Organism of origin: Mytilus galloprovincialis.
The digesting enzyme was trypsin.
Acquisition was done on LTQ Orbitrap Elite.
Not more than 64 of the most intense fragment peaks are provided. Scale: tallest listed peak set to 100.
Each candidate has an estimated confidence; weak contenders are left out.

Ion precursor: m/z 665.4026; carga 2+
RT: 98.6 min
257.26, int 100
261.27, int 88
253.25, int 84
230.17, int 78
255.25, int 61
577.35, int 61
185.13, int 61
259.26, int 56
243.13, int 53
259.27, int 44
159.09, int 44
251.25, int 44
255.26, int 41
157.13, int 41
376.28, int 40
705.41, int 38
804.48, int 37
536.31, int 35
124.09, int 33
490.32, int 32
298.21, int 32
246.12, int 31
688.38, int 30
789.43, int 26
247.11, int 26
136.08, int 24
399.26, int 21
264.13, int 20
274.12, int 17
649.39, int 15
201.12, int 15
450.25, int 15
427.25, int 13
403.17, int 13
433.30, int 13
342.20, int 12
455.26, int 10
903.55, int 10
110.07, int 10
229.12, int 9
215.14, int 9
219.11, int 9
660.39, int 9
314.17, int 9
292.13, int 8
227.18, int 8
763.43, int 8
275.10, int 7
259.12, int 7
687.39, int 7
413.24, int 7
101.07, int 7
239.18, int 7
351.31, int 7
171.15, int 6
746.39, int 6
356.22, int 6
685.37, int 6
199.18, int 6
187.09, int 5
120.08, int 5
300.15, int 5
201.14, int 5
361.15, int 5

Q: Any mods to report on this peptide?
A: Yes, the peptide is modified: a TMT 6/10/11-plex tag on K11.

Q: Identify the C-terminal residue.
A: Lysine (K).

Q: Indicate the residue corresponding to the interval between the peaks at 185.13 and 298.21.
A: The match is leucine or isoleucine (L/I): gap 113.08, residue mass 113.08.

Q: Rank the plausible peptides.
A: {"ALLEVVQSGGK(tmt)": "99%"}

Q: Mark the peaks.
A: 101.07: imm(Q), 157.13: a2, 185.13: b2, 230.17: cleaved tag, 298.21: b3, 342.20: internal LEV, 356.22: internal LLE, 376.28: y1, 399.26: a4, 427.25: b4, 433.30: y2, 490.32: y3, 577.35: y4, 687.39: y5-H2O, 688.38: y5-NH3, 705.41: y5, 804.48: y6, 903.55: y7

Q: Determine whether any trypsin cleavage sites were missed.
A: No.

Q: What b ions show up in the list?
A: b2, b3 and b4.

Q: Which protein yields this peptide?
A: Proteasome subunit alpha type (MGAL_10B051070, A0A8B6HUT7), residues 196 to 206.

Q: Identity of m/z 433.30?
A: At m/z 433.30: y2, corresponding to the last 2 residues (GK), charge 1+.